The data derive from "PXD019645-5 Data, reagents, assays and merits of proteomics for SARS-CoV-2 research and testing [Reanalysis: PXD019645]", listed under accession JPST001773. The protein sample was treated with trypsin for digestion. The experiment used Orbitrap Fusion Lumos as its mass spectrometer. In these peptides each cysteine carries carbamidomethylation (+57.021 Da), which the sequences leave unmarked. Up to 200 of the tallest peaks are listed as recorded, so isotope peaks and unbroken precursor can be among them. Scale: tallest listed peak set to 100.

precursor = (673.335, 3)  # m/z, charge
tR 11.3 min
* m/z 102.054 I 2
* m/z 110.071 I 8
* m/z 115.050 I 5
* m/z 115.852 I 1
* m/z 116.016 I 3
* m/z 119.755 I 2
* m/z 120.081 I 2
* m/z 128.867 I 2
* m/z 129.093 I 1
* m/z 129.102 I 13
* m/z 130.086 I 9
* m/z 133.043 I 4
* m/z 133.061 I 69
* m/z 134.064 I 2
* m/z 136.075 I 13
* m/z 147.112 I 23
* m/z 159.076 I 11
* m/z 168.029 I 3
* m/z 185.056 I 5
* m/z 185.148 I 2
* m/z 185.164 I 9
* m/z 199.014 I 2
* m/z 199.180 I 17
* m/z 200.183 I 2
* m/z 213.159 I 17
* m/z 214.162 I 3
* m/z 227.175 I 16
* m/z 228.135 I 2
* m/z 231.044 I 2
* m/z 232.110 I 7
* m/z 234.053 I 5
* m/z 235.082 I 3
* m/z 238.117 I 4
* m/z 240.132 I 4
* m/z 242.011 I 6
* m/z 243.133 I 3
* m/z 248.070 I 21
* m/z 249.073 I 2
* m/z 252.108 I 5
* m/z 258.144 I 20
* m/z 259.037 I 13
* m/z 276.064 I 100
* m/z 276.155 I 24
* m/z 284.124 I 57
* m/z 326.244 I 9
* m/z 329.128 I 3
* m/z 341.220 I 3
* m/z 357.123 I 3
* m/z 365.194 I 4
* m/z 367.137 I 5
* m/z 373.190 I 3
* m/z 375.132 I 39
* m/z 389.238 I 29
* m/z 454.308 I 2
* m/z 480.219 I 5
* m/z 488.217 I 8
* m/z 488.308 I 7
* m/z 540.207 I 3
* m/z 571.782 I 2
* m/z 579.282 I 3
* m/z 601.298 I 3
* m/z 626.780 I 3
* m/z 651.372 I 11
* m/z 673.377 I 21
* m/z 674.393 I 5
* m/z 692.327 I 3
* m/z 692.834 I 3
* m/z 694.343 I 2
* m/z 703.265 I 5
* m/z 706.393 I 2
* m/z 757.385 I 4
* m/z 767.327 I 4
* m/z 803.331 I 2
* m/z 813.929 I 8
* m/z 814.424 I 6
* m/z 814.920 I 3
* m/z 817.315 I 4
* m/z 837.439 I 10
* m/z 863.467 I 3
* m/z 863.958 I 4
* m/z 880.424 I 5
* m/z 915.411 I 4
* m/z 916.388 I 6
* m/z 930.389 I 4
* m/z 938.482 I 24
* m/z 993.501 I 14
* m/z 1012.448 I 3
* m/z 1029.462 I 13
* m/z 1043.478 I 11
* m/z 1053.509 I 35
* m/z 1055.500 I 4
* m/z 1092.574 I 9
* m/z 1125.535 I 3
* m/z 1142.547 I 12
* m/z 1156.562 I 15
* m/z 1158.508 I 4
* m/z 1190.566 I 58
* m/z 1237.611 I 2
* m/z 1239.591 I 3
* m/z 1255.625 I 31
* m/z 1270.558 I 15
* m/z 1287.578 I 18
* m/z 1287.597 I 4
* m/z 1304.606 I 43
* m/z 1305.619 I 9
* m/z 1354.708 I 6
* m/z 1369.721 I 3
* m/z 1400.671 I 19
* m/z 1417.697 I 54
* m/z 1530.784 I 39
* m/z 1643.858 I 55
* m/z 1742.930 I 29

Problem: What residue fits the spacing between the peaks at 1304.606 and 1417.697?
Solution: Here the gap is 113.091, a match for leucine or isoleucine (L/I) with its residue mass of 113.084.

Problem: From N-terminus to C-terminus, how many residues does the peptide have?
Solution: The peptide is 17 residues long.

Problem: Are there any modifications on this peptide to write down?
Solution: None to report.

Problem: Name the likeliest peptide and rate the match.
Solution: DCVLIINHDTGEYVLEK
Confidence: 99%

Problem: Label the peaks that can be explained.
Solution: 276.06 b2, 1190.57 y10, 1643.86 y14, 1417.70 y12, 1304.61 y11, 1530.78 y13, 375.13 b3, 1053.51 y9, 1742.93 y15, 389.24 y3, 276.16 y2, 938.48 y8, 147.11 y1, 248.07 a2, 258.14 y2-H2O, 1400.67 y12-NH3, 1287.58 y11-NH3, 213.16 VL internal, 199.18 LI-CO internal, 227.18 LI internal, 136.08 immonium Y, 129.10 y1-H2O, 159.08 TG internal, 651.37 y5, 837.44 y7, 326.24 VLI internal, 130.09 y1-NH3, 1305.62 y11 isotope, 185.16 VL-CO internal, 488.22 b4, 110.07 immonium H, 813.93 y14-NH3++, 488.31 y4, 814.42 y14-NH3++ isotope, 252.11 NH internal, 480.22 INHD internal, 367.14 NHD internal, 365.19 INH internal, 757.39 y13-NH3++, 133.04 immonium C(cam), 373.19 CVL internal, 214.16 VL internal isotope, 243.13 LE internal, 341.22 IIN internal, 814.92 y14-NH3++ 2nd isotope, 357.12 b3-H2O, 601.30 b5, 200.18 LI-CO internal isotope, 249.07 a2 isotope, 228.14 IN internal, 102.05 immonium E

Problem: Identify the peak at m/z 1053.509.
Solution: The peak at m/z 1053.509 is y9: the last 9 residues (DTGEYVLEK), charge 1+.